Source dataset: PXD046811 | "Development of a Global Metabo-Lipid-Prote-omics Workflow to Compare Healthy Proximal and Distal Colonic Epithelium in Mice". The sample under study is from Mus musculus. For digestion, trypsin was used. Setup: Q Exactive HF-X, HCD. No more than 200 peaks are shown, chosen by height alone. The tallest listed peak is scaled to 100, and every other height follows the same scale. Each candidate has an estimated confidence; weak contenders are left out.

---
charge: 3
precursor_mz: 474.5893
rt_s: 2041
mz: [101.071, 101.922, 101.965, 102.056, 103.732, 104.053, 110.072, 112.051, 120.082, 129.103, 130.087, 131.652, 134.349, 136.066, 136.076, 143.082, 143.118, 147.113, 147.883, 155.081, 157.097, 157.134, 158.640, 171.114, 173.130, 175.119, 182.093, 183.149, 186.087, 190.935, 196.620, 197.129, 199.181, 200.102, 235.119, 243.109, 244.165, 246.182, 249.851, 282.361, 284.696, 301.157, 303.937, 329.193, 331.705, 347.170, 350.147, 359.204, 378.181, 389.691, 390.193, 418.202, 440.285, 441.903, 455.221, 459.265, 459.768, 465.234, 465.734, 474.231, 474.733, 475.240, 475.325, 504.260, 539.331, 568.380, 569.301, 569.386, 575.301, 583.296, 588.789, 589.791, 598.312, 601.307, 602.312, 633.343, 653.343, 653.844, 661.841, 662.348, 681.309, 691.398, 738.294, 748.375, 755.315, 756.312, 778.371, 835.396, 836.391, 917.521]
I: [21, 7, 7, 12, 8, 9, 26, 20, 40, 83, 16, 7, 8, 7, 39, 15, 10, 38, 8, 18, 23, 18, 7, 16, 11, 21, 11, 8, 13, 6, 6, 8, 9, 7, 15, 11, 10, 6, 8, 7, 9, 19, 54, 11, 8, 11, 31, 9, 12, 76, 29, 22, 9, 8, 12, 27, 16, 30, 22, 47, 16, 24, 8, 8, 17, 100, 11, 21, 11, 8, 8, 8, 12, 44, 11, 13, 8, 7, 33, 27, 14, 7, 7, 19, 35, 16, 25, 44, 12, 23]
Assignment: VGQGYPHDPPKVK
ID confidence: confident
Molecular formula: C65H100N18O18; Monoisotopic mass: 1420.7463 Da; Bond coverage: 7 of 12; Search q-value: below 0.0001; From protein: NEDD8-conjugating enzyme Ubc12 (Ube2m, P61082); Location: 82-94; Measured neutral mass: 1420.746 Da
Labelled peaks: 147.113 y1, 246.182 y2, 568.380 y5, 284.696 y5^2+, 917.521 y8, 459.265 y8^2+, 569.301 y10^2+, 633.343 y11^2+, 661.841 y12^2+, 157.097 b2, 588.789 b11^2+, 130.087 y1-17, 653.343 y12-17^2+, 129.103 a2, 243.109 int(GQG), 350.147 int(PHD), 101.071 Q immonium, 110.072 H immonium, 136.076 Y immonium, 459.768 y8^2+ isotope, 569.386 y5 isotope, 653.844 y12-17^2+ isotope, 662.348 y12^2+ isotope